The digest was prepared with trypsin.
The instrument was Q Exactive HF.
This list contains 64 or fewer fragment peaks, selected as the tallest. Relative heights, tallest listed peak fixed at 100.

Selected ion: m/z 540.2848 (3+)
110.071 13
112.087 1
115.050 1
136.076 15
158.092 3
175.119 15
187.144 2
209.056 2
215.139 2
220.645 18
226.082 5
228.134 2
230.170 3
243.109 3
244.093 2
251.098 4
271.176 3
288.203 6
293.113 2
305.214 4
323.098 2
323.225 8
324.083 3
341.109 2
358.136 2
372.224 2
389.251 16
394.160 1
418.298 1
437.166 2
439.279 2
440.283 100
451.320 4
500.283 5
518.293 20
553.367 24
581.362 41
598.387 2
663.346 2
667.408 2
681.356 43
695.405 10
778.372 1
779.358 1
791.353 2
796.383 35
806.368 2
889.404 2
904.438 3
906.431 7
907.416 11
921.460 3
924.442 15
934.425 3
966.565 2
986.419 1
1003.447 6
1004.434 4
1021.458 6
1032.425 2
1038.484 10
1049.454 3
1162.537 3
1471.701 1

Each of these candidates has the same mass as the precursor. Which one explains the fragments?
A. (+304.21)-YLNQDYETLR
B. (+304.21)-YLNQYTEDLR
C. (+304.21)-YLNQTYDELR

A: (+304.21)-YLNQDYETLR. Series b and y, matched ions: 10 for A, 7 for B and 7 for C.

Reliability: 99%
Peaks accounted for:
imm R-17 112.087
imm Y 136.076
y(1)-17 158.092
y(1) 175.119
int. TL-28 187.144
int. TL 215.139
int. LN 228.134
int. NQ 243.109
int. QD 244.093
y(2)-17 271.176
y(2) 288.203
int. YE 293.113
tag ion 305.214
int. NQD 358.136
y(3)-17 372.224
y(3) 389.251
int. YET 394.160
a(1) 440.283
y(4)-18 500.283
y(4) 518.293
a(2) 553.367
b(2) 581.362
y(5)-18 663.346
a(3) 667.408
y(5) 681.356
b(3) 695.405
y(6)-18 778.372
y(6)-17 779.358
y(6) 796.383
y(7)-18 906.431
y(7)-17 907.416
b(5)-17 921.460
y(7) 924.442
y(8)-17 1021.458
y(8) 1038.484